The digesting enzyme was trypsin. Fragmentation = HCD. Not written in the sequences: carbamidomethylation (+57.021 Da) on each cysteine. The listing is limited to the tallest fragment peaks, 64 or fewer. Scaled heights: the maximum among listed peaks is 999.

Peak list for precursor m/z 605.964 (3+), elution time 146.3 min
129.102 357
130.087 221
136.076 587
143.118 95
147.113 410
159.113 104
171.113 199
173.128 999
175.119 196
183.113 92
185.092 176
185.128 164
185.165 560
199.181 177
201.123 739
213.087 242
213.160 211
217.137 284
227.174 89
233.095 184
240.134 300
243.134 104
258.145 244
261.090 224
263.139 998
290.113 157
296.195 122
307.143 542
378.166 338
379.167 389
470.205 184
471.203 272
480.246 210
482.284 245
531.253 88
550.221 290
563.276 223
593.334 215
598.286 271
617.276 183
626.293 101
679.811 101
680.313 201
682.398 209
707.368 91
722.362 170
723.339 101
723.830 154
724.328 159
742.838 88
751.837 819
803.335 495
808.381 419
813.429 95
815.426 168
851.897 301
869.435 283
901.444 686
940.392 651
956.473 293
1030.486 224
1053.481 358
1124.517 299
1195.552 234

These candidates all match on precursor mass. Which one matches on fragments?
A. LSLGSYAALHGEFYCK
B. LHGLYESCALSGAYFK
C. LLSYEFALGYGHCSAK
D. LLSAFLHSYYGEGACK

Candidate A, LSLGSYAALHGEFYCK. How many b and y ions does each candidate match? 16 for A, 3 for B, 4 for C and 5 for D.

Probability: 99%
Interpreted peaks: y1-H2O = 129.102 | y1-NH3 = 130.087 | Imm-Y = 136.076 | internal LG-CO = 143.118 | y1 = 147.113 | internal LG = 171.113 | a2 = 173.128 | b2-H2O = 183.113 | internal AL = 185.128 | b2 = 201.123 | internal SLG-H2O = 240.134 | internal SLG = 258.145 | y2-NH3 = 290.113 | b3-H2O = 296.195 | y2 = 307.143 | y3 = 470.205 | y10 2+ = 598.286 | y4 = 617.276 | y11 2+ = 679.811 | y12 2+ = 723.339 | y13-H2O 2+ = 742.838 | y13 2+ = 751.837 | y6 = 803.335 | y14 2+ = 808.381 | y15 2+ = 851.897 | y7 = 940.392 | y8 = 1053.481 | y9 = 1124.517 | y10 = 1195.552